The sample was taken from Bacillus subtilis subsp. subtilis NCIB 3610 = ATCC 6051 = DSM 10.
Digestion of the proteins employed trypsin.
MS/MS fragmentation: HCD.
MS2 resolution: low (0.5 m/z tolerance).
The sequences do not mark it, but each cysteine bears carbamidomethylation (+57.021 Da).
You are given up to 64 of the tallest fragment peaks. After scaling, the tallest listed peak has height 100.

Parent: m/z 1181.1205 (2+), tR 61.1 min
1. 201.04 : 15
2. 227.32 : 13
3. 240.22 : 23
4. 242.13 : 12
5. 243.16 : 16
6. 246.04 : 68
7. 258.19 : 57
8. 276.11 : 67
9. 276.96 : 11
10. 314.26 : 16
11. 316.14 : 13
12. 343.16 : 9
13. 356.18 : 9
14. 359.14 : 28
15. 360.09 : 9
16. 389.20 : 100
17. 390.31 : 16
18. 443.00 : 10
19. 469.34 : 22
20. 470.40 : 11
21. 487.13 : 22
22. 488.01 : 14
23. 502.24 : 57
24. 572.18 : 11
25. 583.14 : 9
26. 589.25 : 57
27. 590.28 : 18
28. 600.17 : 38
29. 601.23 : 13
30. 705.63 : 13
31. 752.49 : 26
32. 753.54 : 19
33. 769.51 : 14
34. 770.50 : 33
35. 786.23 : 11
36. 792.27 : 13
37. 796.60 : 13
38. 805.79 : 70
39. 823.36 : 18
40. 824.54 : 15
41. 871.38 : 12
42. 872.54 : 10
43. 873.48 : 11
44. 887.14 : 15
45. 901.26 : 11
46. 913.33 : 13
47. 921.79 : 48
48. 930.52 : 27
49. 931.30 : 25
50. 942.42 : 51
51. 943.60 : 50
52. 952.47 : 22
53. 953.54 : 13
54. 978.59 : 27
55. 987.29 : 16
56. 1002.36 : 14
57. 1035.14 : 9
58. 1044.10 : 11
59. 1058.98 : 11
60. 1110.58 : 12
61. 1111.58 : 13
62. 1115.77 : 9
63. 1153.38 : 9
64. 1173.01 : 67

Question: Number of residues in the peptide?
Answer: It has 20 residues.

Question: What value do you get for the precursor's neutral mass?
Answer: 2360.226 Da, the result of (m/z minus 1.00728) times 2.

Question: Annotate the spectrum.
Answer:
276.11 → y2 +EK
389.20 → y3 +L
502.24 → y4 +L
589.25 → y5 +S
752.49 → y6 +Y
823.36 → y7 +A
952.47 → y8 +E
1115.77 → y19^2
246.04 → b2 +MN
359.14 → b3 +I
487.13 → b4 +Q
600.17 → b5 +L
786.23 → b6 +W
942.42 → b7 +R
1110.58 → b9 +PA
583.14 → b5-NH3
572.18 → a5 or y5-NH3
1173.01 → prec-NH3^2
360.09 → b3 M+1
390.31 → y3 M+1
590.28 → y5 M+1
601.23 → b5 M+1
953.54 → y8 M+1

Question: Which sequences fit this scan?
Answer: MNIQLWRPAALDEAYSLLEK
Conf.: 99%

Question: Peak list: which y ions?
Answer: y2, y3, y4, y5, y6, y7, y8 and y19.

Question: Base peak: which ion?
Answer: That's y3 at m/z 389.20, in other words the last 3 residues (LEK), charge 1+.

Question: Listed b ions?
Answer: b2, b3, b4, b5, b6, b7 and b9.